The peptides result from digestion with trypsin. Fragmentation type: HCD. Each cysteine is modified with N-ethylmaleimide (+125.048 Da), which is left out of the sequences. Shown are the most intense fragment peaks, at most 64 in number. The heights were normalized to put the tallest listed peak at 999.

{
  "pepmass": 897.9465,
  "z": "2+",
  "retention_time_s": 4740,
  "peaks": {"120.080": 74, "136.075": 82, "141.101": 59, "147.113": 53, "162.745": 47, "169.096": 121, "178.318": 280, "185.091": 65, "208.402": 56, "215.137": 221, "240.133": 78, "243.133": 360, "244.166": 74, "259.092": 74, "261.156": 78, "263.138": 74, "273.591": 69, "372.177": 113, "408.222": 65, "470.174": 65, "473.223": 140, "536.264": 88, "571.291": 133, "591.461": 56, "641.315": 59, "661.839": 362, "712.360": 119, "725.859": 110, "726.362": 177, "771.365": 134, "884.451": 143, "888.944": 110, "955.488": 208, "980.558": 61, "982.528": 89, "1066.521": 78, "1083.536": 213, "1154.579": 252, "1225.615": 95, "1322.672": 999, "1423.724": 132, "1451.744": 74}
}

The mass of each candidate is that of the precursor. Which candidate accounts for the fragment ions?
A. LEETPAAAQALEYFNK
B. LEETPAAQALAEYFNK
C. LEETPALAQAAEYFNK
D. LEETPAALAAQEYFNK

Which one? B, LEETPAAQALAEYFNK.

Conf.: 99%
Assignments:
- y12, 1322.672
- y12^2+, 661.839
- b2, 243.133
- y10, 1154.579
- a2, 215.137
- y9, 1083.536
- y8, 955.488
- y7, 884.451
- b4, 473.223
- y6, 771.365
- y4, 571.291
- y13, 1423.724
- internal-PA, 169.096
- b7, 712.360
- b3, 372.177
- p-H2O^2+, 888.944
- y11, 1225.615
- imm Y, 136.075
- y9-NH3, 1066.521
- y2, 261.156
- internal-PAA, 240.133
- imm F, 120.080
- internal-EE, 259.092
- y3, 408.222
- b6, 641.315
- internal-PA-CO, 141.101
- y1, 147.113